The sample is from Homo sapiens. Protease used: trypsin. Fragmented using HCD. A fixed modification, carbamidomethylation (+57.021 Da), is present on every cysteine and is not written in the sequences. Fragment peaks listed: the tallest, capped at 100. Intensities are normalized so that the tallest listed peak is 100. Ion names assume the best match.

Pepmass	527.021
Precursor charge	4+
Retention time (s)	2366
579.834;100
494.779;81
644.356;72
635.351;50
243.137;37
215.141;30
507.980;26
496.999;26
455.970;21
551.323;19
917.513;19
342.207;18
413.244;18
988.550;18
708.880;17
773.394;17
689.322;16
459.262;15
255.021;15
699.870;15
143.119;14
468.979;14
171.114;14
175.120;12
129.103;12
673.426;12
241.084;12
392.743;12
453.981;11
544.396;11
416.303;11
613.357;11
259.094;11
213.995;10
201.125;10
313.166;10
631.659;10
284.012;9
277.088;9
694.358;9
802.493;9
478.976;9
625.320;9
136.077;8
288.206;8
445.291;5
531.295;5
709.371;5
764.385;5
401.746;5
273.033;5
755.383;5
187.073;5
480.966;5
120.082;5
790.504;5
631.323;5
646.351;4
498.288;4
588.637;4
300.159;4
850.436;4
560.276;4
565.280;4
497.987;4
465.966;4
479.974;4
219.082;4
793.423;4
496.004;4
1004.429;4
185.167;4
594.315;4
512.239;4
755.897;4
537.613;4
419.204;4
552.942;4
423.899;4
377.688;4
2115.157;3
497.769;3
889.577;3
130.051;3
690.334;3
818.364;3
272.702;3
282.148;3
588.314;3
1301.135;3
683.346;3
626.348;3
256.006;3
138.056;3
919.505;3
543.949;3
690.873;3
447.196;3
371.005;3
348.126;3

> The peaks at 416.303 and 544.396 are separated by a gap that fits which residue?
The two peaks differ by 128.093; this matches lysine (K), residue mass 128.095.

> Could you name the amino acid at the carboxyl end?
The residue is arginine (R).

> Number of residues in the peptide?
18 residues long.

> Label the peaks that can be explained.
143.119 → internal-VA-CO
171.114 → internal-VA
175.120 → y1
187.073 → internal-EG
215.141 → a2
219.082 → internal-AM[+15.9949]
241.084 → internal-EE-H2O
243.137 → b2
259.094 → internal-EE
272.702 → y4^2
277.088 → internal-M[+15.9949]E
282.148 → internal-EVA-H2O
288.206 → y2
300.159 → internal-EVA
342.207 → b3
348.126 → internal-AM[+15.9949]E
392.743 → y6-H2O^2
401.746 → y6^2
413.244 → b4
416.303 → y3
447.196 → internal-EVAM[+15.9949]
459.262 → y7^2
494.779 → y8^2
544.396 → y4
551.323 → y9^2
560.276 → b5
579.834 → y10^2
588.637 → y15^3
625.320 → b6-CH4SO
635.351 → y11-H2O^2
644.356 → y11^2
689.322 → b6
699.870 → y12-H2O^2
708.880 → y12^2
764.385 → y13-H2O^2
773.394 → y13^2
802.493 → y6
818.364 → b7
917.513 → y7
988.550 → y8
1004.429 → b9

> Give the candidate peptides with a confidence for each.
{"LEVAM[+15.9949]EEEGLADEEKKLR": "99%"}

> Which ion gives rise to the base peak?
The ion y10^2 accounts for m/z 579.834: the last 10 residues (GLADEEKKLR), charge 2+.

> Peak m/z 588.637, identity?
The m/z 588.637 peak is y15^3, meaning the last 15 residues (AMEEEGLADEEKKLR), charge 3+.

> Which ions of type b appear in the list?
b2, b3, b4, b5, b6, b7 and b9.

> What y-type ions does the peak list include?
y1, y2, y3, y4, y6, y7, y8, y9, y10, y11, y12, y13 and y15.